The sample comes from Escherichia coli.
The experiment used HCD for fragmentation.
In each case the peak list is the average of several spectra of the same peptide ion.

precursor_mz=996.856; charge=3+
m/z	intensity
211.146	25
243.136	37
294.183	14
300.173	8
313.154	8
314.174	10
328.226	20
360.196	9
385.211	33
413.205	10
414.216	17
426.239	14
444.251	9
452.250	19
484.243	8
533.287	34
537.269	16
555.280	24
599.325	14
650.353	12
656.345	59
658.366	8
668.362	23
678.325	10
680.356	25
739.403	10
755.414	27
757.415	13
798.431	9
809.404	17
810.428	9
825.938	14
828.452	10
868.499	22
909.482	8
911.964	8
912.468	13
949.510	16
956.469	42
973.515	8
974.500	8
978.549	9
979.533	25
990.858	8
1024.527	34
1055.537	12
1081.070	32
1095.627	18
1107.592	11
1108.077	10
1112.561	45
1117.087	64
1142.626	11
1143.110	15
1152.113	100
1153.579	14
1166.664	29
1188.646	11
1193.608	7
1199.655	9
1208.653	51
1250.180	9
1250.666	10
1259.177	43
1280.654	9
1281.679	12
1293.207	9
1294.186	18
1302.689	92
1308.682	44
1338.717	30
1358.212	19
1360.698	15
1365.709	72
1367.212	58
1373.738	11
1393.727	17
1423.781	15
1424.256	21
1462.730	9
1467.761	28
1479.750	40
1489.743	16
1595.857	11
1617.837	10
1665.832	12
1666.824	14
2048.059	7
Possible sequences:
1. AALESTLAAITESLKEGDAVQLVGFGTFK and a sodium ion in place of a proton (+21.982 Da), position not fixed by the fragments | very high
Fragment assignments: 243.136 [internal-LE] | 294.183 [y2] | 314.174 [internal-ALE] | 385.211 [b4] | 426.239 [y8-NH3^2+] | 452.250 [y4] | 555.280 [b6-H2O] | 599.325 [y5] | 656.345 [y6] | 668.362 [b7-H2O] | 739.403 [b8-H2O] | 755.414 [y7] | 757.415 [b8] | 825.938 [b16^2+] | 828.452 [b9] | 868.499 [y8] | 909.482 [y17^2+] | 911.964 [b18^2+] | 912.468 [b18^2+ 13C] | 949.510 [y27^3+] | 978.549 [y9-H2O] | 979.533 [y9-NH3] | 990.858 [prec-H2O^3+] | 1024.527 [y19^2+] | 1081.070 [y20^2+] | 1095.627 [y10] | 1107.592 [y21-H2O^2+] | 1108.077 [y21-NH3^2+] | 1143.110 [y22-H2O^2+] | 1152.113 [y22^2+] | 1166.664 [y11] | 1199.655 [y23-H2O^2+] | 1208.653 [y23^2+] | 1250.666 [y24-NH3^2+] | 1259.177 [y24^2+] | 1294.186 [y25-NH3^2+] | 1302.689 [y25^2+] | 1338.717 [y13] | 1358.212 [y26-H2O^2+] | 1367.212 [y26^2+] | 1489.743 [y14] | 1617.837 [y15] | 2048.059 [y19]